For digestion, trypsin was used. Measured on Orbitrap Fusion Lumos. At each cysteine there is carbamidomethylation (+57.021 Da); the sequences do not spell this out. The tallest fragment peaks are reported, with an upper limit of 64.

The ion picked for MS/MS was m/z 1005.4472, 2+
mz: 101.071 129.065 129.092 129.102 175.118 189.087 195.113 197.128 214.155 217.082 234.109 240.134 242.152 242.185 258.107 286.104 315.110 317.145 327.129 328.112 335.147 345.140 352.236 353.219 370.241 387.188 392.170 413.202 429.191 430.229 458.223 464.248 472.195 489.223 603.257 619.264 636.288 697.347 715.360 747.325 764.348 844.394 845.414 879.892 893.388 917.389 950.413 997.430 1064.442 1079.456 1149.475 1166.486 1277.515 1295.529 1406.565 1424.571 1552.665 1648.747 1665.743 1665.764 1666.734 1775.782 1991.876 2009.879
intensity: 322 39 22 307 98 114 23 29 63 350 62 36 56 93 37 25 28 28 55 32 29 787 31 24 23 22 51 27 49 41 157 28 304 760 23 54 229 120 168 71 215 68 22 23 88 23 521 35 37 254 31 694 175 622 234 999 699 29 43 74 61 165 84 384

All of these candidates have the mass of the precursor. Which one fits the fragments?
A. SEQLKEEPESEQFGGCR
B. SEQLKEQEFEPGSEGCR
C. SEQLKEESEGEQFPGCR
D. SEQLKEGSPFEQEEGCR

C, i.e. SEQLKEESEGEQFPGCR. The b and y ion matches total 13 for A, 11 for B, 18 for C and 11 for D.

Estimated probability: 0.99
Fragment assignments:
* 1424.571 = y12
* 345.140 = b3
* 489.223 = y4
* 1552.665 = y13
* 1166.486 = y10
* 1295.529 = y11
* 950.413 = y8
* 2009.879 = precursor
* 217.082 = b2
* 101.071 = immonium Q
* 472.195 = y4-NH3
* 1079.456 = y9
* 1406.565 = y12-H2O
* 636.288 = y5
* 764.348 = y6
* 1277.515 = y11-H2O
* 715.360 = b6
* 1775.782 = y15-H2O
* 458.223 = b4
* 697.347 = b6-H2O
* 189.087 = a2
* 175.118 = y1
* 242.185 = int(LK)
* 893.388 = y7
* 747.325 = y6-NH3
* 844.394 = b7
* 327.129 = b3-H2O
* 619.264 = y5-NH3
* 392.170 = y3
* 430.229 = a4
* 258.107 = int(EQ)
* 328.112 = b3-NH3
* 335.147 = y2
* 315.110 = int(PGC)
* 317.145 = a3
* 370.241 = int(QLK)
* 387.188 = int(KEE)